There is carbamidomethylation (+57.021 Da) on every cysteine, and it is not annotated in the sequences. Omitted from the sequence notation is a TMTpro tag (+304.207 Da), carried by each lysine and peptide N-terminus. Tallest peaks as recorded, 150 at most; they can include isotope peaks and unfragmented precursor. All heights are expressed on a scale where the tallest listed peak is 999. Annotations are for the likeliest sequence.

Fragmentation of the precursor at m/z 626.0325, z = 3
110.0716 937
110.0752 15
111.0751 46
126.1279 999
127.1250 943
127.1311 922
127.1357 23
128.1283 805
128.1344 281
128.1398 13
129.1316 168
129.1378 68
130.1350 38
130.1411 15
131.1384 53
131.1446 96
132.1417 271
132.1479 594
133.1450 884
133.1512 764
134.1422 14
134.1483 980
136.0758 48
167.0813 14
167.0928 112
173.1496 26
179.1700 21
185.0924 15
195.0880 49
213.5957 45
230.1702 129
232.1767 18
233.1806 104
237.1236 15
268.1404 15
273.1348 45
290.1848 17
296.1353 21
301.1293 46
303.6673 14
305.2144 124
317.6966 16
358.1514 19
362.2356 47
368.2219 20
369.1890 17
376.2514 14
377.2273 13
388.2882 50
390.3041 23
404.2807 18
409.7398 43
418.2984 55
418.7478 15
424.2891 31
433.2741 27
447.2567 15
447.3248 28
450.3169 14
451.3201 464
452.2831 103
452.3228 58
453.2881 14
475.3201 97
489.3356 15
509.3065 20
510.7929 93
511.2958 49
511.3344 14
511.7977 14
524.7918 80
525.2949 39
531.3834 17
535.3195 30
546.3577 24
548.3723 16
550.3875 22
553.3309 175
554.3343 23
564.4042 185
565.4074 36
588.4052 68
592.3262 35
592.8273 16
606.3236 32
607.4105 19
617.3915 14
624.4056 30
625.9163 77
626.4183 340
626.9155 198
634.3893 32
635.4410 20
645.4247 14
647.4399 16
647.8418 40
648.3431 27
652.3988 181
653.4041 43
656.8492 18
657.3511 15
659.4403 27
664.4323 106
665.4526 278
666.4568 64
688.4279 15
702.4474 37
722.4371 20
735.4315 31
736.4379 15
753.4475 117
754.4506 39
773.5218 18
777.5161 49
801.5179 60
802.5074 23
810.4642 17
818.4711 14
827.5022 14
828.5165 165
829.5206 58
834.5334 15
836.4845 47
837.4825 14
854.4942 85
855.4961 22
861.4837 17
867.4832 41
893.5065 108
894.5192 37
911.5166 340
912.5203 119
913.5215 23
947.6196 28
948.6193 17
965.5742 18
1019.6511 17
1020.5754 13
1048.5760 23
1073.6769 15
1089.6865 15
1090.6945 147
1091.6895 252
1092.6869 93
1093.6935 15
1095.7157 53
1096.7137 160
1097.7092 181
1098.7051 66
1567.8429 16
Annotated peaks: y1 +K 451.3201, y2 +I 564.4042, y3 +T 665.4526, y4 +Y 828.5165, y5 +H 965.5742, b1 +F 452.2831, b2 +T 553.3309, b3 +V 652.3988, b4 +T 753.4475, b5 +T 854.4942, b6 +G 911.5166, b7 +H 1048.5760, b7(2+) 524.7918, b8(2+) +Y 606.3236, b9(2+) +T 656.8492, y3-H2O 647.4399, b2-H2O 535.3195, b3-H2O 634.3893, b4-H2O 735.4315, b5-H2O 836.4845, b6-H2O 893.5065, b9-H2O(2+) 647.8418, a1 424.2891, a3 624.4056, a7 1020.5754, int(GH-CO) 167.0928, int(GH) 195.0880, int(HY-CO) 273.1348, int(TGH) 296.1353, int(HY) 301.1293, int(GHY) 358.1514, imm H 110.0716, imm Y 136.0758, intact tag 305.2144, tag reporter 126.1279, tag reporter 127.1250, tag reporter 127.1311, tag reporter 127.1357, tag reporter 128.1283, tag reporter 128.1344, tag reporter 128.1398, tag reporter 129.1316, tag reporter 129.1378, tag reporter 130.1350, tag reporter 130.1411, tag reporter 131.1384, tag reporter 131.1446, tag reporter 132.1417, tag reporter 132.1479, tag reporter 133.1450, tag reporter 133.1512, tag reporter 134.1422, tag reporter 134.1483, imm H isotope 111.0751, y1 isotope 452.3228, b1 isotope 453.2881, b7(2+) isotope 525.2949, b2 isotope 554.3343, y2 isotope 565.4074, b9-H2O(2+) isotope 648.3431, b3 isotope 653.4041, b9(2+) isotope 657.3511, y3 isotope 666.4568, b4-H2O isotope 736.4379, b4 isotope 754.4506, y4 isotope 829.5206, b5-H2O isotope 837.4825, b5 isotope 855.4961, b6 isotope 912.5203, b6 2nd isotope 913.5215
First choice: FTVTTGHYTIK, 0.99
Error: +0.3 ppm; Intensity explained: 78%; Taxon: Homo sapiens; Precursor neutral mass: 1875.076 Da; Residues whose order the peaks leave open: none

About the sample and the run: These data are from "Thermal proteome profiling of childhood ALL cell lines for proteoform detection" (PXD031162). Sample origin: Homo sapiens. The protein sample was treated with trypsin for digestion. Spectra were acquired by HCD fragmentation; the instrument was Q Exactive HF.